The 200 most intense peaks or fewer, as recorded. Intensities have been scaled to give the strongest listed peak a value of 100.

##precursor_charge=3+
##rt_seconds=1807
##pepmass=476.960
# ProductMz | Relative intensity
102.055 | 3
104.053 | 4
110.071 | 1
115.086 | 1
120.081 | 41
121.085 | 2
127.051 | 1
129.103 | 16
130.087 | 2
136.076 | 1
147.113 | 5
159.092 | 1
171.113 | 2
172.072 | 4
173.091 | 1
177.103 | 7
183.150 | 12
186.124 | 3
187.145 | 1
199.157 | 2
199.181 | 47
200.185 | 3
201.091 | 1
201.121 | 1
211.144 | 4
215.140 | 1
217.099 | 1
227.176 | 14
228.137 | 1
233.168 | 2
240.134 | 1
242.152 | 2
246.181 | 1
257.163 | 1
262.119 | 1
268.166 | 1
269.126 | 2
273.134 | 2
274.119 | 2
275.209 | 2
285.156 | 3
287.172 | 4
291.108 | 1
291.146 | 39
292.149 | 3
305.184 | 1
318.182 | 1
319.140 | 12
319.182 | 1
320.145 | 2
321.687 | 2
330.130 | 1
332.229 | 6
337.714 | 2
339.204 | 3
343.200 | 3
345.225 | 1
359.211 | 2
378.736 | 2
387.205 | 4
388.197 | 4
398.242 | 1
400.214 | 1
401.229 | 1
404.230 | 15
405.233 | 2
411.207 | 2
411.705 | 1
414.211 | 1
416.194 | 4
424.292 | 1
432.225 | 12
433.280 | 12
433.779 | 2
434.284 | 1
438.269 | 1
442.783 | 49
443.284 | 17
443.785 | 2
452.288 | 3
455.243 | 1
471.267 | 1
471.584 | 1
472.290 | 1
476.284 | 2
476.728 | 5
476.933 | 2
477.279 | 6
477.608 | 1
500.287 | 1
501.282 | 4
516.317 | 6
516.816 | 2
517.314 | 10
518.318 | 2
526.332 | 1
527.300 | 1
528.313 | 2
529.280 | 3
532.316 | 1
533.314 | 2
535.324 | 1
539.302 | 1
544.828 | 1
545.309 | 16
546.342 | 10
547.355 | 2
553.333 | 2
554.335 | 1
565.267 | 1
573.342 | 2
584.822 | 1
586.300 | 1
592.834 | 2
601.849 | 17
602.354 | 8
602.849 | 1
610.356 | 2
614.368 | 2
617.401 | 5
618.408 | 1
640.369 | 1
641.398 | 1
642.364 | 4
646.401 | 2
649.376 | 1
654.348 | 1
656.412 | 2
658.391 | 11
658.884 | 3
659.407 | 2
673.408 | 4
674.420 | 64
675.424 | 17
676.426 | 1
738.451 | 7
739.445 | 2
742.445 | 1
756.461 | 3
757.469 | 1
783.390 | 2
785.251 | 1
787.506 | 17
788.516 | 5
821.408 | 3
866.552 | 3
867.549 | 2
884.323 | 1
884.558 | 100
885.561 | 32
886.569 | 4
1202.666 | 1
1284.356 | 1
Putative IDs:
1. ILGGGFPIGAITGKK (0.99)
PTMs: none | Theoretical neutral mass: 1427.8500 Da | Cleavages seen: 13 of 14 | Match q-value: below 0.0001 | Protein match: Glutamate-1-semialdehyde 2,1-aminomutase (hemL, Q6M0P5) | Observed mass: 1427.858 Da
Annotation: y1 147.113 | y2 275.209 | y3 332.229 | y4 433.280 | y6 617.401 | y7 674.420 | y7 2+ 337.714 | y8 787.506 | y9 884.558 | y9 2+ 442.783 | y10 2+ 516.317 | y11 2+ 544.828 | y12 2+ 573.342 | y13 2+ 601.849 | y14 2+ 658.391 | b2 227.176 | b5 398.242 | b6 545.309 | b7 642.364 | y1-H2O 129.103 | y1-NH3 130.087 | y7-H2O 656.412 | y9-H2O 866.552 | b6-H2O 527.300 | a2 199.181 | a6 517.314 | a7 614.368 | internal LG 171.113 | internal GGG 172.072 | internal PI-CO 183.150 | internal GK 186.124 | internal IT-CO 187.145 | internal PI 211.144 | internal IT 215.140 | internal LGG 228.137 | internal IGA 242.152 | internal GGF 262.119 | internal PIG 268.166 | internal LGGG 285.156 | internal TGK 287.172 | internal GGGF 319.140 | internal PIGA 339.204 | internal GAIT 343.200 | internal PIGAI 452.288 | internal PIGAIT 553.333 | imm. F 120.081 | imm. F iso1 121.085 | a2 iso1 200.185 | internal GGGF iso1 320.145 | y4 iso1 434.284 | y9 2+ iso1 443.284 | y9 2+ iso2 443.785 | y10 2+ iso1 516.816 | a6 iso1 518.318 | internal PIGAIT iso1 554.335 | y13 2+ iso1 602.354 | y6 iso1 618.408 | y7 iso1 675.424 | y7 iso2 676.426 | y8 iso1 788.516 | y9-H2O iso1 867.549 | y9 iso1 885.561 | y9 iso2 886.569

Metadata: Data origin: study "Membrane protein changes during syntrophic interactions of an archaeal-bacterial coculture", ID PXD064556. Species in the dataset: Nitratidesulfovibrio vulgaris str. Hildenborough and Methanococcus maripaludis S2. Sample details: treatment: monoculture; material: whole cells; medium: CCMA medium, anaerobic, 37 °C; time: stationary phase. Protease: trypsin. Spectra were recorded on Orbitrap Exploris 480 using HCD fragmentation.